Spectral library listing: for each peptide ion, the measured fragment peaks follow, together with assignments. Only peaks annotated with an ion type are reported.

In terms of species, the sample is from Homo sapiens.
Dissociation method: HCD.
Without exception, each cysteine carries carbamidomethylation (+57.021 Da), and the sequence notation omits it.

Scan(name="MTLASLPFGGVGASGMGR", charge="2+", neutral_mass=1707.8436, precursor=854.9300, mz=[120.081,215.086,233.097,286.177,328.172,346.182,417.221,458.242,486.239,504.251,546.766,599.325,635.301,791.387,848.410,995.477,1074.526,1075.513,1092.533,1205.620,1292.650,1363.685], relInt=[3,4,2,3,8,4,3,2,5,3,6,5,5,4,7,3,3,3,100,6,11,4], annotation=["immonium F","b(2)-H2O","b(2)","internal-TLA","b(3)-H2O","b(3)","b(4)","internal-PFGGV","b(5)-H2O","b(5)","y(12)²⁺","b(6)-H2O","y(7)","y(9)","y(10)","y(11)","y(12)-H2O","y(12)-NH3","y(12)","y(13)","y(14)","y(15)"])
Reliability: very likely

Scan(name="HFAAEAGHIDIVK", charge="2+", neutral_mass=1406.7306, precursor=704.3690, mz=[110.071,147.112,246.180,257.139,285.134,338.161,474.295,525.242,556.255,581.786,631.319,635.841,684.309,695.366,781.458,852.495,981.535,1049.479,1052.573,1123.608,1270.676], relInt=[46,13,15,58,100,25,8,52,6,26,7,6,14,7,14,14,7,8,21,74,19], annotation=["immonium H","y(1)","y(2)","a(2)","b(2)","b(3)-H2O","y(4)","b(10)²⁺","b(5)","b(11)²⁺","b(12)²⁺","y(12)²⁺","b(7)","p-H2O²⁺","y(7)","y(8)","y(9)","b(10)","y(10)","y(11)","y(12)"])
Reliability: near certain